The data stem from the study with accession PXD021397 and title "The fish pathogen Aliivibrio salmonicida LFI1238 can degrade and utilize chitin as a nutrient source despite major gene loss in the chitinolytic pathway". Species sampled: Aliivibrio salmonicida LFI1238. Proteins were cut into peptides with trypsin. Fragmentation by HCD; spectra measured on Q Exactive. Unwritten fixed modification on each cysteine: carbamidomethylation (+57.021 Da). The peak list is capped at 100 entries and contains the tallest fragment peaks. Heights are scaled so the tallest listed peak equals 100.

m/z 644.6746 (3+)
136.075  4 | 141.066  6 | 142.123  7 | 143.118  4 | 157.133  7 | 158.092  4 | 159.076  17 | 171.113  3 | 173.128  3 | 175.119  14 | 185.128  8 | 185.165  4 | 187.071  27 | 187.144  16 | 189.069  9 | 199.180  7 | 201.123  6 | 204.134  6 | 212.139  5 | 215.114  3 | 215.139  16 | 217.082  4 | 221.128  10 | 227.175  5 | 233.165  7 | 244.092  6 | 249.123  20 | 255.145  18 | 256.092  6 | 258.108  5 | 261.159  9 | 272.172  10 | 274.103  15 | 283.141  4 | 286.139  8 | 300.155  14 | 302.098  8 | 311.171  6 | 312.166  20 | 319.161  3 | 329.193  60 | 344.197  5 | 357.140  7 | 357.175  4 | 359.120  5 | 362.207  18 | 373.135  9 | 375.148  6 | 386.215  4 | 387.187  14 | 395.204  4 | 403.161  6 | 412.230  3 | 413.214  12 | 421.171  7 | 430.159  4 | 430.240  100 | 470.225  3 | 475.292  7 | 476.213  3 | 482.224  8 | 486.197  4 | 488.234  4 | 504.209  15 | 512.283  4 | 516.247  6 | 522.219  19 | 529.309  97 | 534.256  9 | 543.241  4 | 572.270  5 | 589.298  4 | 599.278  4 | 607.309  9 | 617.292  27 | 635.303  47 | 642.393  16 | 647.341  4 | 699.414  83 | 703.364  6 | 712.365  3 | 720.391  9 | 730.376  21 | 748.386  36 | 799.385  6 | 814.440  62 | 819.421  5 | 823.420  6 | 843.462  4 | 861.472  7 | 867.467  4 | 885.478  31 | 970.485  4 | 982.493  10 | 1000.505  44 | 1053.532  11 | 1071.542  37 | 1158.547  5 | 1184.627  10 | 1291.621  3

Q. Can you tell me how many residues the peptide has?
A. Peptide length = 19 residues.

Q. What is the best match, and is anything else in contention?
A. ITGDTFIIADADGLVTGPR [99%]

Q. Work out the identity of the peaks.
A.
430.240 y4
529.309 y5
699.414 y7
814.440 y8
329.193 y3
635.303 b6
1000.505 y10
1071.542 y11
748.386 b7
885.478 y9
617.292 b6-18
187.071 AD internal
730.376 b7-18
312.166 y3-17
249.123 TF internal
362.207 TFI internal
255.145 y2-17
159.076 TG internal
187.144 a2
215.139 b2
642.393 y6
274.103 TGD internal
300.155 IAD internal
175.119 y1
387.187 b4
413.214 y4-17
1053.532 y11-18
272.172 y2
221.128 TF-28 internal
982.493 y10-18
1184.627 y12
607.309 a6
720.391 a7
373.135 ADAD internal
261.159 FI internal
185.128 IA internal
286.139 DGL internal
302.098 DAD internal
861.472 b8
475.292 TFII internal
233.165 FI-28 internal
157.133 IA-28 internal
421.171 GDTF internal
199.180 II-28 internal
256.092 TGD-18 internal
375.148 TGDT internal
201.123 VT internal
141.066 TG-18 internal
244.092 ADG internal
344.197 TFI-18 internal
258.108 ADA internal
227.175 II internal
359.120 DADG internal
143.118 GL-28 internal
357.175 ADGL internal
867.467 y9-18
843.462 b8-18
488.234 b5
158.092 y1-17
217.082 DT internal
512.283 y5-17
171.113 GL internal
470.225 b5-18
173.128 VT-28 internal
412.230 y4-18

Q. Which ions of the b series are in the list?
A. b2, b4, b5, b6, b7 and b8.